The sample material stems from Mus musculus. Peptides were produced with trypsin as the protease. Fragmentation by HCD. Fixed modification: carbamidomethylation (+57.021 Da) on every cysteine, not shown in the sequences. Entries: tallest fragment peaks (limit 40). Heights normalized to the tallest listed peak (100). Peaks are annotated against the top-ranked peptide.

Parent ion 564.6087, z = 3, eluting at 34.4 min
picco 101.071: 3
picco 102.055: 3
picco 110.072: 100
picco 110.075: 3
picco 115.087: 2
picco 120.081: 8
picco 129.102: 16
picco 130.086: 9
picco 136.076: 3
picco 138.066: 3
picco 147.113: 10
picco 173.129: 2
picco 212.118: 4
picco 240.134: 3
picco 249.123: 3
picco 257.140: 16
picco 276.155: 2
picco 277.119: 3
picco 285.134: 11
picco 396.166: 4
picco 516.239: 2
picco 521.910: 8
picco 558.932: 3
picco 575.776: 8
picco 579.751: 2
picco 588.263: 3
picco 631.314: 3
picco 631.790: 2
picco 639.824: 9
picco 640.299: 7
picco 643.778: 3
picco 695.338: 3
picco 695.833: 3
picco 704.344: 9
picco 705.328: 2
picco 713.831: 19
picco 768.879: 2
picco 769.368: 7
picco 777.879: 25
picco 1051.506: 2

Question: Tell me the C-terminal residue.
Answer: It is lysine (K).

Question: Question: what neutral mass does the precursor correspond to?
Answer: The expression (m/z − 1.00728) × 3 evaluates to 1690.804 Da.

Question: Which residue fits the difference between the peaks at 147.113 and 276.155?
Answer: Delta = 129.042; match: glutamate (E) (residue mass 129.043).

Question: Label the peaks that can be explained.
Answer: 147.11 [y1 +K], 276.16 [y2 +E], 1051.51 [y8], 639.82 [y10++ +AR], 704.34 [y11++ +E], 777.88 [y12++ +F], 285.13 [b2 +HF], 588.26 [b9++], 129.10 [y1-H2O], 130.09 [y1-NH3], 631.31 [y10-NH3++], 695.34 [y11-H2O++], 695.83 [y11-NH3++], 768.88 [y12-H2O++], 769.37 [y12-NH3++], 396.17 [b3-H2O], 579.75 [b9-NH3++], 643.78 [b10-NH3++], 257.14 [a2], 558.93 [parent-NH3+++], 249.12 [internal FE-CO], 277.12 [internal FE], 101.07 [immonium Q], 102.06 [immonium E], 110.07 [immonium H], 120.08 [immonium F]

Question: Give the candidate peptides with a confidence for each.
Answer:
1. HFEARSCMRQLEK: very strong

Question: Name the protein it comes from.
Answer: Delta(24)-sterol reductase (Dhcr24, Q8VCH6), residues 447 to 459.

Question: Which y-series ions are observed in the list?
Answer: y1, y2, y8, y10, y11 and y12.